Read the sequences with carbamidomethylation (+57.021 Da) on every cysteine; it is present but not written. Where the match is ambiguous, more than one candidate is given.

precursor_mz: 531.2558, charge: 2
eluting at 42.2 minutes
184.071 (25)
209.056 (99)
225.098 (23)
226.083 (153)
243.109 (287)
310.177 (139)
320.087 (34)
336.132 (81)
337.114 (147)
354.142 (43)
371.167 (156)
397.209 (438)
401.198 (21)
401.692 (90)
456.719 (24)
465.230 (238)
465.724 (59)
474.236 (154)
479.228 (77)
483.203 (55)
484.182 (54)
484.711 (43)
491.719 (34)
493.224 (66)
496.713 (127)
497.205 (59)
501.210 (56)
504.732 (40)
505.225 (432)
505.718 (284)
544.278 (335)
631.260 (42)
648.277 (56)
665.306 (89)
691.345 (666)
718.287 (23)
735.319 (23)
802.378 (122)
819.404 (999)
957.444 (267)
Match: NQQFFSYK
Match confidence: near certain, 99%
Molecular formula: C50H68N12O14; Monoisotopic mass: 1060.4978 Da; Error: -0.7 ppm; Matched intensity: 67%; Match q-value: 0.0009; Source protein: Merozoite surface protein MSA180 (PF3D7_1014100, Q8IJQ4); Position in protein: 1407-1414; Observed mass: 1060.497 Da; Cleavage: one end was not made by the enzyme
Assignments: 225.098: b_2-H2O, 226.083: b_2-NH3, 243.109: b_2, 310.177: y_2, 354.142: b_3-NH3, 371.167: b_3, 397.209: y_3, 401.198: y_6-H2O++, 401.692: y_6-NH3++, 465.230: y_7-H2O++, 465.724: y_7-NH3++, 474.236: y_7++, 501.210: b_4-NH3, 544.278: y_4, 648.277: b_5-NH3, 665.306: b_5, 691.345: y_5, 802.378: y_6-NH3, 819.404: y_6

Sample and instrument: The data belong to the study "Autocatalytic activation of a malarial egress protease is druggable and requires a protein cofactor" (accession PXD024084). Species: Plasmodium falciparum 3D7. Sample details: material: schizonts (in human erythrocytes); extract: anti-HA immunoprecipitate, SDS-PAGE gel band; fraction: gel band I. The protein sample was treated with trypsin for digestion. Fragmentation by CID; spectra measured on Orbitrap Fusion Lumos.